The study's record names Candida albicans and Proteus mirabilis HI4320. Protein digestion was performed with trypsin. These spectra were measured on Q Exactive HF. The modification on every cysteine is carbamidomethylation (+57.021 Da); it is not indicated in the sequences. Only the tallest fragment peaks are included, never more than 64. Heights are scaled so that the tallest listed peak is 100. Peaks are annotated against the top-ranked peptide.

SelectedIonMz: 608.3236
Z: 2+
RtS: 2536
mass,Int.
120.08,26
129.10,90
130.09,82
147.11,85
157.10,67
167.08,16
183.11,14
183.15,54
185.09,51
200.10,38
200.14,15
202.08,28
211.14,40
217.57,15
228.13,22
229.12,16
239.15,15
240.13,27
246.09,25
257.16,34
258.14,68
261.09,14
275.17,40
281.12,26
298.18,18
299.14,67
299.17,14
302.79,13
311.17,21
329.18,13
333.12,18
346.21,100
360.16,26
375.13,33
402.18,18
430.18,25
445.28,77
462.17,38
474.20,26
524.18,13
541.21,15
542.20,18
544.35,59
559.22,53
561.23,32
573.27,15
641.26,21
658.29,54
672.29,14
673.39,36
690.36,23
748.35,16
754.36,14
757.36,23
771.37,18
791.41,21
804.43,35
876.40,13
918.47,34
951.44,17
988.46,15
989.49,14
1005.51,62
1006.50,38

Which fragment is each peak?
147.11 [y1 +K], 275.17 [y2 +Q], 346.21 [y3 +A], 445.28 [y4 +V], 544.35 [y5 +V], 673.39 [y6 +E], 804.43 [y7 +M], 918.47 [y8 +N], 1005.51 [y9 +S], 211.14 [b2 +LP], 298.18 [b3 +S], 771.37 [b7], 129.10 [y1-H2O], 130.09 [y1-NH3], 257.16 [y2-H2O], 258.14 [y2-NH3], 329.18 [y3-NH3], 183.15 [a2], 157.10 [int(PS-CO)], 167.08 [int(PS-H2O)], 185.09 [int(PS)], 200.10 [int(AQ)], 202.08 [int(SN)], 229.12 [int(EV)], 246.09 [int(NM)], 261.09 [int(ME)], 281.12 [int(PSN-H2O)], 299.14 [int(PSN)], 299.17 [int(VAQ)], 333.12 [int(SNM)], 360.16 [int(MEV)], 375.13 [int(NME)], 430.18 [int(PSNM)], 462.17 [int(SNME)], 474.20 [int(NMEV)], 559.22 [int(PSNME)], 658.29 [int(PSNMEV)]

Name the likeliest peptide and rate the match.
LPSNMEVVAQK
Posterior probability: 0.99

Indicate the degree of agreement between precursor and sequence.
Against the calculated m/z of 608.3237, the error is -0.2 ppm.